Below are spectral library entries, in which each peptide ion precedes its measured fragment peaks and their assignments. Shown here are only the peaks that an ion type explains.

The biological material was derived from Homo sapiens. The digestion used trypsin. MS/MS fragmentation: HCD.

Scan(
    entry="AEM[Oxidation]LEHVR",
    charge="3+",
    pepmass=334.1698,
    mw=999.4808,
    peak_list=[(110.0724,152,"Imm-H"),(173.0934,699,"a2"),(175.1203,474,"y1"),(201.0885,215,"b2"),(206.1285,246,"y3++"),(209.1413,40,"internal HV-CO"),(215.1406,53,"internal LE-CO"),(233.1336,217,"internal M[Oxidation]L-CO"),(237.1372,46,"internal HV"),(243.1362,57,"internal LE"),(257.1622,40,"y2-NH3"),(259.0766,270,"internal EM[Oxidation]-H2O"),(261.1281,63,"internal M[Oxidation]L"),(261.6450,143,"y4-H2O++"),(270.6500,79,"y4++"),(274.1894,494,"y2"),(277.0870,95,"internal EM[Oxidation]"),(312.8367,50,"p-CH4SO+++"),(327.1928,256,"y5++"),(368.7116,424,"y6-CH4SO++"),(372.1615,82,"internal EM[Oxidation]L-H2O"),(390.1732,80,"internal EM[Oxidation]L"),(394.2216,60,"y3-NH3"),(400.7108,334,"y6++"),(411.2493,999,"y3"),(433.2340,83,"y7-CH4SO++"),(456.2269,328,"y7-H2O++"),(465.2334,84,"y7++"),(522.2813,138,"y4-H2O"),(540.2933,943,"y4"),(636.3538,44,"y5-NH3"),(653.3779,701,"y5")]
)
Match probability: 99%

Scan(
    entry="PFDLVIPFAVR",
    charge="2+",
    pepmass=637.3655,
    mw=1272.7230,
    peak_list=[(120.0809,269,"Imm-F"),(143.1179,46,"internal AV-CO"),(171.1130,35,"internal AV"),(175.1188,234,"y1"),(183.1488,45,"internal IP-CO"),(185.1647,42,"internal LV-CO"),(201.1235,61,"internal DL-CO"),(211.1441,54,"internal IP"),(213.1592,42,"internal LV"),(217.1334,637,"a2"),(229.1179,57,"internal DL"),(235.1060,65,"internal FD-CO"),(245.1283,245,"b2"),(263.1028,66,"internal FD"),(316.1655,96,"internal PFA"),(328.1888,62,"internal DLV"),(345.2227,58,"y3"),(360.1549,999,"b3"),(376.1867,66,"internal FDL"),(415.2323,71,"internal PFAV"),(445.2434,220,"a4"),(473.2372,352,"b4"),(589.3453,789,"y5"),(685.3932,44,"b6"),(702.4291,690,"y6"),(801.4976,603,"y7"),(914.5815,325,"y8"),(1029.6083,652,"y9"),(1176.6749,234,"y10")]
)
Match probability: 99%

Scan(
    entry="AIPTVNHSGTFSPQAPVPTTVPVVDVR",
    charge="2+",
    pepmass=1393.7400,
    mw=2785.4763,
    peak_list=[(175.1188,105,"y1"),(252.1096,45,"internal NH"),(274.1869,999,"y2"),(389.2134,98,"y3"),(412.2158,47,"internal PTVN"),(684.4039,931,"y6"),(733.3986,158,"b7"),(783.4664,80,"y7"),(820.4342,69,"b8"),(1082.6205,647,"y10"),(1087.5809,62,"y21-NH3++"),(1096.0736,105,"y21++"),(1125.5651,213,"b11"),(1153.0978,195,"y22++"),(1194.5883,88,"b12-H2O"),(1195.5925,91,"b12-NH3"),(1212.5945,286,"b12"),(1278.7532,640,"y12"),(1293.1747,197,"y25-NH3++"),(1301.6871,613,"y25++"),(1349.7773,226,"y13"),(1384.7484,77,"p-H2O++"),(1385.2346,264,"p-NH3++"),(1437.6890,86,"b14"),(1508.7440,245,"b15"),(1574.8842,655,"y15"),(1661.9276,270,"y16"),(1704.8746,214,"b17"),(1967.0869,148,"y19"),(2054.0723,275,"y20")]
)
Match probability: 99%

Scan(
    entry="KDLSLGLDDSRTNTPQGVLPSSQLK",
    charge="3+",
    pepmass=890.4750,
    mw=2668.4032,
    peak_list=[(129.1024,577,"y1-H2O"),(130.0862,109,"y1-NH3"),(147.1132,184,"y1"),(226.1194,140,"b2-H2O"),(227.1037,45,"b2-NH3"),(244.1300,191,"b2"),(260.1978,156,"y2"),(357.2144,206,"b3"),(426.2364,66,"b4-H2O"),(444.2454,68,"b4"),(475.2889,49,"y4"),(539.3195,127,"b5-H2O"),(557.3299,257,"b5"),(577.3353,286,"y11++"),(659.3726,496,"y6"),(727.4349,116,"b7"),(749.8687,44,"b14-H2O++"),(758.8794,239,"b14++"),(772.4605,233,"y7"),(842.4631,124,"b8"),(856.9682,742,"y16++"),(871.4367,256,"b16++"),(884.4774,617,"p-H2O+++"),(899.9447,52,"b17++"),(914.4900,272,"y17++"),(928.5435,151,"y9"),(940.9765,121,"b18-NH3++"),(949.4880,315,"b18++"),(957.4799,256,"b9"),(972.0020,272,"y18++"),(1006.0239,609,"b19++"),(1028.5314,207,"y19++"),(1057.0466,999,"y20++"),(1113.5941,378,"y21++"),(1153.6649,180,"y11"),(1157.1112,423,"y22++"),(1205.6185,140,"b23++"),(1213.6522,546,"y23++"),(1262.1608,180,"b24++"),(1271.1658,511,"y24++"),(1516.7822,48,"b14")]
)
Match probability: 99%

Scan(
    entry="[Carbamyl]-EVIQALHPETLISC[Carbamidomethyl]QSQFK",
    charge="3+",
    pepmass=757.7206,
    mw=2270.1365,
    peak_list=[(120.0806,196,"Imm-F"),(129.1022,469,"y1-H2O"),(130.0864,255,"y1-NH3"),(145.0609,230,"a1"),(147.1129,380,"y1"),(173.0558,999,"b1"),(272.1242,911,"b2"),(294.1814,145,"y2"),(313.1874,235,"internal IQA"),(322.1872,167,"internal ALH"),(422.2397,158,"y3"),(509.2725,189,"y4"),(513.2666,208,"b4"),(778.8792,178,"y13-H2O++"),(787.8854,176,"y13++"),(797.3660,145,"y6"),(884.3941,449,"y7"),(935.4684,275,"y16-NH3++"),(997.4804,176,"y8"),(1042.5376,422,"b9-H2O"),(1420.6906,144,"y12-NH3"),(1437.7052,656,"y12")]
)
Match probability: 99%